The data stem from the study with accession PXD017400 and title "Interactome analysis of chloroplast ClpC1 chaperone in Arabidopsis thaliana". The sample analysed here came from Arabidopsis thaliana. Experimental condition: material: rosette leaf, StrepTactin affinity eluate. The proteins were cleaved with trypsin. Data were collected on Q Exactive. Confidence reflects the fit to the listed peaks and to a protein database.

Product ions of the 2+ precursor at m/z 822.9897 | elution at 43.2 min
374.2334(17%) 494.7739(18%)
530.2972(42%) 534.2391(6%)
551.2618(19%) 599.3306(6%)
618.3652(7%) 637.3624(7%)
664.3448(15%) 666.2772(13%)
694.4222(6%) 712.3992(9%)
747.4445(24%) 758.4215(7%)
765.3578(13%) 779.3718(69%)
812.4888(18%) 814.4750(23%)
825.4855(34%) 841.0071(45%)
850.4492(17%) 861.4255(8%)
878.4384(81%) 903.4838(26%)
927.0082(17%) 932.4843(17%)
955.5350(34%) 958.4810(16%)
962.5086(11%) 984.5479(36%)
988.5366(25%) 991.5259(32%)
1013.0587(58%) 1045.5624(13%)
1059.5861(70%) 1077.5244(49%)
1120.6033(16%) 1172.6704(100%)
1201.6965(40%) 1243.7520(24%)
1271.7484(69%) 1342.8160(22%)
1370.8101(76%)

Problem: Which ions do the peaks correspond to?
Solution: 494.7739 -> b8++, 530.2972 -> b9++, 712.3992 -> b6, 814.4750 -> precursor-NH3++, 825.4855 -> b7, 988.5366 -> b8, 1059.5861 -> b9, 1172.6704 -> b10, 1243.7520 -> a11, 1271.7484 -> b11, 1342.8160 -> a12, 1370.8101 -> b12

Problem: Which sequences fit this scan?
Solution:
#1 RALEEILYALVVQK | 0.99

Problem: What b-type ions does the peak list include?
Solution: b6, b7, b8, b9, b10, b11 and b12.

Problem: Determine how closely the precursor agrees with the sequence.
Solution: Theoretical m/z 822.9878; mass error +2.3 ppm.

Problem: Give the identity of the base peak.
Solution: m/z 1172.6704, ion b10, the first 10 residues (RALEEILYAL), charge 1+.